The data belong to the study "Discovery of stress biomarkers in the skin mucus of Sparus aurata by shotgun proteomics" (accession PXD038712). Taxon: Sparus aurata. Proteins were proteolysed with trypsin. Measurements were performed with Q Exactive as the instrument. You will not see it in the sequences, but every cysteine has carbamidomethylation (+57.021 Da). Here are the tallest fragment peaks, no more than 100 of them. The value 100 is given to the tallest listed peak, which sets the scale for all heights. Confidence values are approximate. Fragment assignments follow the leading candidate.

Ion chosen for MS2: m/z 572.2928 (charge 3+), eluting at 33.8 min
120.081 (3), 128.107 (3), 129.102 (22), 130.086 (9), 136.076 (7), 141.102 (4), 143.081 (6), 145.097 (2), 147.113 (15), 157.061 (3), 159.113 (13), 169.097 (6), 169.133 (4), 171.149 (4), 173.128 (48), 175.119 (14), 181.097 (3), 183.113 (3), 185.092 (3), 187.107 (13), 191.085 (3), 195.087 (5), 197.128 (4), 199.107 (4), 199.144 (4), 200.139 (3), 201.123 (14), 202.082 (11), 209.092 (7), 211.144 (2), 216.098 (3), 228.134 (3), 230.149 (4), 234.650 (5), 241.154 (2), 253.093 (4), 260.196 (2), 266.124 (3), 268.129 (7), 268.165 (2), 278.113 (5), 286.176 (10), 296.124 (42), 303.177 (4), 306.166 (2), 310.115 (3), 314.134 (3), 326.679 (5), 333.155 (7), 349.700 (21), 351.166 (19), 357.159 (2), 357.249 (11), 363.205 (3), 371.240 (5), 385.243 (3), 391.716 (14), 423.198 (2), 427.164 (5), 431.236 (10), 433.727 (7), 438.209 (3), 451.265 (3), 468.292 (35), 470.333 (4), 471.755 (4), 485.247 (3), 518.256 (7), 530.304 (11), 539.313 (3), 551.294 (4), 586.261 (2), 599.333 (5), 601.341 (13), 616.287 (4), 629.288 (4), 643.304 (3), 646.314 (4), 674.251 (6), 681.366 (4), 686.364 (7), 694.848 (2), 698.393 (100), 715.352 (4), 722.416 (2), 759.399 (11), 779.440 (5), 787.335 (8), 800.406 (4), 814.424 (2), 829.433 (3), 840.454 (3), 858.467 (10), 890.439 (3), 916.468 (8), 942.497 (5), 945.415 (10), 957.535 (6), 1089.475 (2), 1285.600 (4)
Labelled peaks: 175.119 y1 | 371.240 y3 | 468.292 y4 | 234.650 y4^2+ | 599.333 y5 | 686.364 y6 | 800.406 y7 | 1089.475 y9 | 1285.600 y11 | 643.304 y11^2+ | 201.123 b2 | 451.265 y4-17 | 586.261 y10-17^2+ | 183.113 b2-18 | 173.128 a2
Peptide candidates: {"TVTKPVCENSMPPVR": 0.99}
Calculated mass: 1713.8542 Da
Precursor error: +1.4 ppm
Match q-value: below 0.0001
Neutral mass: 1713.857 Da